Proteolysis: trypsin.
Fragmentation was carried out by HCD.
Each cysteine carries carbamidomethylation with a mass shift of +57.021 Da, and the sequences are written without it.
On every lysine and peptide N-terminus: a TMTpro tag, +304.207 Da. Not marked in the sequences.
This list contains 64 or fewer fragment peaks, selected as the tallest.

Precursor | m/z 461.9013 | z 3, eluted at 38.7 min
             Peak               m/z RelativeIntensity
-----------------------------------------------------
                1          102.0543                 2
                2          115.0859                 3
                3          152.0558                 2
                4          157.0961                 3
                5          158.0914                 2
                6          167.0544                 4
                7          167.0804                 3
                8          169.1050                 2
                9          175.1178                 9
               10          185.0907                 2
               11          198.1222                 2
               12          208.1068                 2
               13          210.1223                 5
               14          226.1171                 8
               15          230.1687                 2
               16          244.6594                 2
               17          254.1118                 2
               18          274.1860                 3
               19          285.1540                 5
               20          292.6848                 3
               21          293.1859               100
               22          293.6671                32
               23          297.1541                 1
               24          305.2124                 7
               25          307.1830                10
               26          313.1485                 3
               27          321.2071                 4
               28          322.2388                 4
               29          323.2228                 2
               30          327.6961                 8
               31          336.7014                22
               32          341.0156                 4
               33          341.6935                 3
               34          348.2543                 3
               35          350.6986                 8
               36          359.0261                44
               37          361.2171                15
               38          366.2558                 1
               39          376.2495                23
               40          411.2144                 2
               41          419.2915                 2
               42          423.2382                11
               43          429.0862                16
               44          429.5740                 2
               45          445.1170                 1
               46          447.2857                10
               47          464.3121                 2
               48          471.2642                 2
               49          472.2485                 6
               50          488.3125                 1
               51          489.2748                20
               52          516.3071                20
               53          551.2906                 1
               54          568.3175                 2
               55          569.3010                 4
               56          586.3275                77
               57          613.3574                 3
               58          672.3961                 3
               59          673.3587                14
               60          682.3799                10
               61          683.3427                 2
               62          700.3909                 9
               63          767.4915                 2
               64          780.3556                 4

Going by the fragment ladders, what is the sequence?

The uncharged mass of the precursor at m/z 461.9013 (3+) is 1382.682 Da.

y series, reading in from the C-terminus, initial value water plus a proton (19.018):
y1 175.1178: +156.1000 = R
y2 274.1860: +99.0682 = V
y3 361.2171: +87.0311 = S
y4 489.2748: +128.0577 = Q
y5 586.3275: +97.0527 = P
y6 673.3587: +87.0312 = S
Intact peptide (MH+) less the final y ion: 710.33 = a stretch of undetermined residues

b ladder from the N-terminus, baseline proton = 1.007:
b1 376.2495: +375.2422 = A with the terminal +304.21
b2 447.2857: +71.0362 = A

Given the precursor mass, the b ion at 447.2857 and the y ion at 673.3587 break bonds that are 264.05 apart: a stretch of undetermined residues

Sequence with mass gaps: AA[264.05 Da]SPQSVR.

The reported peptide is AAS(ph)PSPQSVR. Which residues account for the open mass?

The gap of 264.05 is S(ph)P, calculated 264.051.
The whole peptide comes to 1382.688 Da, against 1382.682 measured.

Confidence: 99%
Ion assignments:
ion	m/z
y1+	175.1178
y2+	274.1860
y3+	361.2171
y4+	489.2748
y5+	586.3275
y5++	293.6671
y6+	673.3587
b1+	376.2495
b2+	447.2857
y1-NH3+	158.0914
y4-H2O+	471.2642
y4-NH3+	472.2485
y5-H2O+	568.3175
y5-NH3+	569.3010
y5-NH3++	285.1540
b3-H3PO4+	516.3071
b4-H3PO4+	613.3574
b5-H3PO4+	700.3909
b5-H2O+	780.3556
a1+	348.2543
a2+	419.2915
internal PS-CO	157.0961
internal PS-H2O	167.0804
internal PS	185.0907
internal PQ-CO	198.1222
internal PQ	226.1171
internal SPQ	313.1485
whole tag	305.2124